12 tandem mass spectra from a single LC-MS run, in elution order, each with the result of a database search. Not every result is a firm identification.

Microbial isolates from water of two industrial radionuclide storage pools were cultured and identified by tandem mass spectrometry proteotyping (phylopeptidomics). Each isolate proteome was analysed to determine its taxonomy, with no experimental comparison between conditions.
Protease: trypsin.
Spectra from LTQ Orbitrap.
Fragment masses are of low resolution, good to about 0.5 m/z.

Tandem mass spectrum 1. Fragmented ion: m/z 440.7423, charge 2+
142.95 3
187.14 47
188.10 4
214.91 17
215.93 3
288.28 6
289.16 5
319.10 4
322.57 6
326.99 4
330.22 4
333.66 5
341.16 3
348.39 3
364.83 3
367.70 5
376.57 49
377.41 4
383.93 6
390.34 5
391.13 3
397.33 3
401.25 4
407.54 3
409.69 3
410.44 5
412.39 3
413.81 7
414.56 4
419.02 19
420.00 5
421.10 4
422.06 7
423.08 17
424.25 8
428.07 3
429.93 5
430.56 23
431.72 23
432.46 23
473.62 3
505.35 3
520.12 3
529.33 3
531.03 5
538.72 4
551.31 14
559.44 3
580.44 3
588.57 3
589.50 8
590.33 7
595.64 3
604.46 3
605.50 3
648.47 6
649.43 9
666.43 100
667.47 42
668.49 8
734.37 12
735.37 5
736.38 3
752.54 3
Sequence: TLDEFKK - more likely than not
Fragment annotation: 187.14 = a2; 214.91 = b2; 330.22 = b3; 551.31 = y4; 649.43 = y5-17; 666.43 = y5; 667.47 = y5 M+1; 734.37 = b6; 735.37 = b6 M+1

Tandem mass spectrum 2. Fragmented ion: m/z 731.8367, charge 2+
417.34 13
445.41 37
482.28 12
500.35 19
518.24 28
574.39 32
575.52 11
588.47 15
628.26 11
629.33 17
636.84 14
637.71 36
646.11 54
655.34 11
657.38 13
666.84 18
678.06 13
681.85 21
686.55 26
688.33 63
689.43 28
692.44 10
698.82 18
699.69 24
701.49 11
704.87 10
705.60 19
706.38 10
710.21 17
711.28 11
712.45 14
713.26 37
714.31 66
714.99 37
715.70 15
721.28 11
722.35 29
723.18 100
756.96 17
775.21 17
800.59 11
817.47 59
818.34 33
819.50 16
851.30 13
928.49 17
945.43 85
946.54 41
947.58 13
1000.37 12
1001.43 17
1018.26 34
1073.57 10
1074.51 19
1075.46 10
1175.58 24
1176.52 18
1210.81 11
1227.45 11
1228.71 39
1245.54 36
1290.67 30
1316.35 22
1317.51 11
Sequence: EEADADGEGKGKEK - less likely
Fragment annotation: 628.26 = y6-18; 629.33 = y6-17; 646.11 = y6; 688.33 = b7; 689.43 = b7 M+1; 723.18 = parent-18^2; 775.21 = y7; 817.47 = b8; 818.34 = b8 M+1; 1001.43 = y10-17; 1018.26 = y10

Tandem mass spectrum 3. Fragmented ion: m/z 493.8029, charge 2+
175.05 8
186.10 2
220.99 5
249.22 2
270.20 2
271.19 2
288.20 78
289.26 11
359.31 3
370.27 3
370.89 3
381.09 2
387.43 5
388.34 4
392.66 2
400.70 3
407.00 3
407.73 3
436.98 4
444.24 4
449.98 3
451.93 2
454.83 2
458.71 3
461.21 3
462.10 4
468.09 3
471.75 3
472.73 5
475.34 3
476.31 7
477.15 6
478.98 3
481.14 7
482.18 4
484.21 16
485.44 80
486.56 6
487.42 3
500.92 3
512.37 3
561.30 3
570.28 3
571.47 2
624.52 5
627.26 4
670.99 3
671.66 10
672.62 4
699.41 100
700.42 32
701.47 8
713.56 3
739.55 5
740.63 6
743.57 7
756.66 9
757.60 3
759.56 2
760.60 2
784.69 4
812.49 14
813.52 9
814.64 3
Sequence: no reliable match

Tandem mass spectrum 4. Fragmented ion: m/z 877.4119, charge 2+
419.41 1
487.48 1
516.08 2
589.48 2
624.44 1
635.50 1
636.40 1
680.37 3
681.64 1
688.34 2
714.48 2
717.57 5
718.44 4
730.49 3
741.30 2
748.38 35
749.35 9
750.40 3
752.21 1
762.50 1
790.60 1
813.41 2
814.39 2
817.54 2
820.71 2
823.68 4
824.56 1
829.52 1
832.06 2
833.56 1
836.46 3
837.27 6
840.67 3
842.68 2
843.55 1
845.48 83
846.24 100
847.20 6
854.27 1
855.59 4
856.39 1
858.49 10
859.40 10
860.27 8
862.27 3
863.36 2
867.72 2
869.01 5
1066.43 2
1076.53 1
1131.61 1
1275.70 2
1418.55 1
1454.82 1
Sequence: unknown

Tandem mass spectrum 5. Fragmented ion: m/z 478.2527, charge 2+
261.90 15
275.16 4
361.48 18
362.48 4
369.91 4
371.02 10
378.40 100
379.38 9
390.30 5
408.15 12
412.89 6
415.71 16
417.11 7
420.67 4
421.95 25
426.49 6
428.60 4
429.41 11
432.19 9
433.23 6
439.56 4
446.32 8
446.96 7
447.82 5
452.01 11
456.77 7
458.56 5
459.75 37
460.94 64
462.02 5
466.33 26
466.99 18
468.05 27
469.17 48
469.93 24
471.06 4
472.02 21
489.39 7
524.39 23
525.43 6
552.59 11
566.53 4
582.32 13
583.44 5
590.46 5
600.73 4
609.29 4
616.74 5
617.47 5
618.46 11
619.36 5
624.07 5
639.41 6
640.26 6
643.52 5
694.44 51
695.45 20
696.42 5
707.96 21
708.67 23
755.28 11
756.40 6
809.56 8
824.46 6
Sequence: no peptide assigned

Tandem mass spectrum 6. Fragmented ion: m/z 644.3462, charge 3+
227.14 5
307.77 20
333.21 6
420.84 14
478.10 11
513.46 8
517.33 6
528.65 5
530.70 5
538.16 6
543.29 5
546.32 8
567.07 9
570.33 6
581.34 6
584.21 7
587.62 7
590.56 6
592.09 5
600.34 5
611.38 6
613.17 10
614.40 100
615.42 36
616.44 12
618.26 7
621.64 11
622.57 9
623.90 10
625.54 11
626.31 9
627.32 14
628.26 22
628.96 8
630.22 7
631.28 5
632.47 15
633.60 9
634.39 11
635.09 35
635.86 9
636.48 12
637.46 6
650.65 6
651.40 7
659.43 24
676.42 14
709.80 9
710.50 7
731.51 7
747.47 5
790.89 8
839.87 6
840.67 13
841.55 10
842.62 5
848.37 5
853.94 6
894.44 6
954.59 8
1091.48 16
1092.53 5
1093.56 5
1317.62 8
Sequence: no confident match

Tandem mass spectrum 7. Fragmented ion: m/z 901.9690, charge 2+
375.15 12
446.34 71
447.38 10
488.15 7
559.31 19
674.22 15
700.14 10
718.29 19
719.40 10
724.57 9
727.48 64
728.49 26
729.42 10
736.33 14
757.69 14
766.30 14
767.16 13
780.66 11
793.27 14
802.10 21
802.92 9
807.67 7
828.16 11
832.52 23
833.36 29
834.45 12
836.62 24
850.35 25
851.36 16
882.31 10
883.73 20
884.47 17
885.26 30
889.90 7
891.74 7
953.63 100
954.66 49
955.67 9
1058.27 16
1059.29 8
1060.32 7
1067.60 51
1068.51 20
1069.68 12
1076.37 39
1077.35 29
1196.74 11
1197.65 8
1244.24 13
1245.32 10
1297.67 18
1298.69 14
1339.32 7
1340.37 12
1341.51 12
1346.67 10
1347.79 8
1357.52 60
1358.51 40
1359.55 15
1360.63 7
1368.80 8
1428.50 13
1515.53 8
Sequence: unassigned

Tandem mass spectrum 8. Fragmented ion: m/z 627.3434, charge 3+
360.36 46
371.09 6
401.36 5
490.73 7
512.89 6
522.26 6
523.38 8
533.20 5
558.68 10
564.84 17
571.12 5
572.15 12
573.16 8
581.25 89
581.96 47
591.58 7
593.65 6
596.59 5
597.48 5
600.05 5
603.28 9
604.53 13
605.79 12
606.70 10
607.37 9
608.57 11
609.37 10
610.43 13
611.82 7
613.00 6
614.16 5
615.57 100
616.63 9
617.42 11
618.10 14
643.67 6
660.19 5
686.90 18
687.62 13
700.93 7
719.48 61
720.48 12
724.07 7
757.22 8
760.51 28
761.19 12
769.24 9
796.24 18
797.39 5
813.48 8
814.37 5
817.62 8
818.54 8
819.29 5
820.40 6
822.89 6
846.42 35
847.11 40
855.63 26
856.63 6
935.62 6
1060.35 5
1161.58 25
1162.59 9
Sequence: GITAFIVDKDTPGFSIAK - highly likely
Fragment annotation: 360.36 = y7^2; 523.38 = y10-18^2; 581.25 = b11^2; 603.28 = b6; 608.57 = y17^3; 686.90 = y13-18^2; 719.48 = y7; 720.48 = y7 M+1; 760.51 = y14-18^2; 769.24 = y14^2; 820.40 = y8; 846.42 = y16-18^2; 855.63 = y16^2; 935.62 = y9; 1161.58 = b11; 1162.59 = b11 M+1

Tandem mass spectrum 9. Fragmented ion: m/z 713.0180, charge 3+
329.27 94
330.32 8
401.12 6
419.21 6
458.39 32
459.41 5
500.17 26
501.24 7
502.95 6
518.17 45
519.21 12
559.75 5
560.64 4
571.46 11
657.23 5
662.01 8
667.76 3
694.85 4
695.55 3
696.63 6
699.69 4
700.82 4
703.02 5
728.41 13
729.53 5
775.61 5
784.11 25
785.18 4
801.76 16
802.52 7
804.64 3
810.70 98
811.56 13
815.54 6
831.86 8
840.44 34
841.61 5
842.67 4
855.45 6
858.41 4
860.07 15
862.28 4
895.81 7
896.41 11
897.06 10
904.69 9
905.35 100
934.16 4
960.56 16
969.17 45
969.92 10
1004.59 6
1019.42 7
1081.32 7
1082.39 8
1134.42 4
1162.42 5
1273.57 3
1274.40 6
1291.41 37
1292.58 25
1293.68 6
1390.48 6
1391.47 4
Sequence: unidentified

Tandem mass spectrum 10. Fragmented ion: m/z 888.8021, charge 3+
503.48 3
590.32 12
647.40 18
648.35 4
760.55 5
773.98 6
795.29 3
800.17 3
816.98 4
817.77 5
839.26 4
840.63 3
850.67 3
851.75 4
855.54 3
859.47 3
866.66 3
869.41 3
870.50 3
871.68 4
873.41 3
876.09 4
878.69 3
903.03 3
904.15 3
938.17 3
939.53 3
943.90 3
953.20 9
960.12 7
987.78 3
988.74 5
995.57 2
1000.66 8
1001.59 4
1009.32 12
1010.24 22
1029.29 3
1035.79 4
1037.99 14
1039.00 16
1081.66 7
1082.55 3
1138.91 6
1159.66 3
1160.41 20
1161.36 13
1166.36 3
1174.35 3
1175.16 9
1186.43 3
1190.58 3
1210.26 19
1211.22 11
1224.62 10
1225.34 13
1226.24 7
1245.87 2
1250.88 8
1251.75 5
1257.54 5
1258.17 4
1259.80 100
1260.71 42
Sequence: unassigned

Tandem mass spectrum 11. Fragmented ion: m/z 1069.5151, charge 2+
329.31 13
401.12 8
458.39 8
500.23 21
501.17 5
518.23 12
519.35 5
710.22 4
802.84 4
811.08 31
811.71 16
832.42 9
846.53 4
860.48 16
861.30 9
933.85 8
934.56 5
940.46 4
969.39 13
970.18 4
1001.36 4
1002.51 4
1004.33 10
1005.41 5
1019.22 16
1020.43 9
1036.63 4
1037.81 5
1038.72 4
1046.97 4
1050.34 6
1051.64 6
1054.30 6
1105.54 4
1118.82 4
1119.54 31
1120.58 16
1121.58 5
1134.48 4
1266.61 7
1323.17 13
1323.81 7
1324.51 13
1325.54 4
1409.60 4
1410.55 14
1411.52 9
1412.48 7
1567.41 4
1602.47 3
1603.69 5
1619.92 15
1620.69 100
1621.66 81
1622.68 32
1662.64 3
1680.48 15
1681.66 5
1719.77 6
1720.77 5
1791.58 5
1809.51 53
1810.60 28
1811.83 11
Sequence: no peptide assigned

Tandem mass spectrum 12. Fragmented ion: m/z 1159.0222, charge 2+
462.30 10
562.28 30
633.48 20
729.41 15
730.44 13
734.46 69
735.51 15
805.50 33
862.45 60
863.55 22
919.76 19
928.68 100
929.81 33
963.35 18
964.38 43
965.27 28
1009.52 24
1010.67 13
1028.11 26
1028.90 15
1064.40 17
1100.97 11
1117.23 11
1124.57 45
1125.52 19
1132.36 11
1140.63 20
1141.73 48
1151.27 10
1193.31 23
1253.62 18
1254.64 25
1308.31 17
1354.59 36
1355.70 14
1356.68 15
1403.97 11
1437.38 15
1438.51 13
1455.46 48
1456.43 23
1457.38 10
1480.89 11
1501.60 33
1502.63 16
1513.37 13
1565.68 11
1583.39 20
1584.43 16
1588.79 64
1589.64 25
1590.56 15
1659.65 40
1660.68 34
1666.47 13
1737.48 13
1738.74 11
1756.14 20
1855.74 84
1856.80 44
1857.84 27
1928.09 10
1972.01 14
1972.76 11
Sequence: none found